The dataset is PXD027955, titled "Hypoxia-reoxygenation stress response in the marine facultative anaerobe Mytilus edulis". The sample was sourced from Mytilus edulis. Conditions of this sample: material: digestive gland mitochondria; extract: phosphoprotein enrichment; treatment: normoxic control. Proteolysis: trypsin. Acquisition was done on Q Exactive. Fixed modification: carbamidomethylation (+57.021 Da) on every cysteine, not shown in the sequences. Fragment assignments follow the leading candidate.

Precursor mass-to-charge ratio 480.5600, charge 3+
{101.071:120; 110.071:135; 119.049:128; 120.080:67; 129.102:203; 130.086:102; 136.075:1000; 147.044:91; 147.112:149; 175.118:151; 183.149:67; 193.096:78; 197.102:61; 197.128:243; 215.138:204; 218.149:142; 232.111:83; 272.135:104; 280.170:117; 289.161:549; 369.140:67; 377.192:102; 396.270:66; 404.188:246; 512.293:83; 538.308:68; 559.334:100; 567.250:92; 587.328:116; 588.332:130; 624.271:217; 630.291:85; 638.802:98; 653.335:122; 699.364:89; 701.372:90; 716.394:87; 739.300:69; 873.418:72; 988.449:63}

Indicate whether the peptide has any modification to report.
No reportable modification.

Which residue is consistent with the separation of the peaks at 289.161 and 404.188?
The gap is 115.027, which matches aspartate (D), residue mass 115.027.

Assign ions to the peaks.
175.118 y1, 289.161 y2, 404.188 y3, 567.250 y4, 624.271 y5, 739.300 y6, 638.802 y11++, 377.192 b3, 587.328 b5, 701.372 b6, 873.418 b8, 272.135 y2-NH3, 630.291 y11-NH3++, 193.096 a2, 559.334 a5, 136.075 imm Y

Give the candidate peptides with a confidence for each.
YGRPLNDGYDNR (0.99)

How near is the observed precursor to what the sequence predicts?
The error is -0.5 ppm relative to the theoretical m/z of 480.5603.

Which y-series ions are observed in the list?
y1, y2, y3, y4, y5, y6 and y11.

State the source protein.
Uncharacterized protein (MEDL_20850, A0A8S3RHM0), residues 162 to 173 (other genes whose proteins hold it: 1).